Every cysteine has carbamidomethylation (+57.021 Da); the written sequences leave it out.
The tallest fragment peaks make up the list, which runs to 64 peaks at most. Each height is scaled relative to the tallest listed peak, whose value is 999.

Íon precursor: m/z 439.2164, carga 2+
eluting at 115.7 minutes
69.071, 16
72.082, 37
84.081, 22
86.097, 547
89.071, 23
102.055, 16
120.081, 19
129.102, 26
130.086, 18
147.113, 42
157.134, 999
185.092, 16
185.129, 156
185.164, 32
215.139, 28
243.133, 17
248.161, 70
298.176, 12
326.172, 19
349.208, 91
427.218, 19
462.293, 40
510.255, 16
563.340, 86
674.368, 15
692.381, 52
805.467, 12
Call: no confident match
Precursor neutral mass: 876.418 Da
Seems to contain ions of: AIETLTTK [z=2] - 147.113: y1, 185.129: b2, 248.161: y2, 349.208: y3, 462.293: y4, 563.340: y5, 692.381: y6, 805.467: y7

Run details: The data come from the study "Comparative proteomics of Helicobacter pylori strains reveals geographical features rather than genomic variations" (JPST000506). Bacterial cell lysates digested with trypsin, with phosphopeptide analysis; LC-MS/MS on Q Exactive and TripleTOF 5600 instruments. Digestion of the proteins employed trypsin.